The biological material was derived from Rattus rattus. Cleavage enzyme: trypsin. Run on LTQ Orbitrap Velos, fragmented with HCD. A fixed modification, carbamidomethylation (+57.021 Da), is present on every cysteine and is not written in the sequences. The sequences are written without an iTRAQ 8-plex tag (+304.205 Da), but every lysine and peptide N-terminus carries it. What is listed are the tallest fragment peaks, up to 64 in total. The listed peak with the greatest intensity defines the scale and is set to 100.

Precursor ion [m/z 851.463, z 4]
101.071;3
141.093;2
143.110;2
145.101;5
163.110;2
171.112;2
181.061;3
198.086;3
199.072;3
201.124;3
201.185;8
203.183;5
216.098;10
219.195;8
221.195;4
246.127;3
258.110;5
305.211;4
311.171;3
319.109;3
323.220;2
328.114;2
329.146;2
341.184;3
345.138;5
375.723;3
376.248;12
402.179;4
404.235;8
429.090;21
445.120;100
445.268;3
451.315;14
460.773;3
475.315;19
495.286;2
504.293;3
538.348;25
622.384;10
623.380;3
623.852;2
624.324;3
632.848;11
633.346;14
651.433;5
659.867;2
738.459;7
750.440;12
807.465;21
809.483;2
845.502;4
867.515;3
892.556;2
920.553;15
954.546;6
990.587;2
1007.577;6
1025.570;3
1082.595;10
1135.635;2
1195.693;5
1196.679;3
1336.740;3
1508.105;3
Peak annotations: y1 at 451.315, y2 at 538.348, y3 at 651.433, y4 at 738.459, y5 at 867.515, y6 at 954.546, y7 at 1025.570, y8 at 1082.595, y9 at 1195.693, b1 at 376.248, b2 at 475.315, b3 at 622.384, b4 at 750.440, b5 at 807.465, b6 at 920.553, b7 at 1007.577, b8 at 1135.635, y7-H2O^2 at 504.293, a6 at 892.556, internal-GAS-H2O at 198.086, internal-GAS at 216.098, internal-SAC at 319.109, internal-QEA at 329.146, internal-SQE at 345.138, internal-CIQ at 402.179, imm Q at 101.071, tag ion at 305.211, b3 M+1 at 623.380, y9 M+1 at 1196.679
Candidates, best first:
* AVFQGLSQEALSACIQSLLGASESISK - confident
Bond coverage: 17 of 26
Neutral mass: 3401.823 Da
Order not shown by the fragments: E9-L18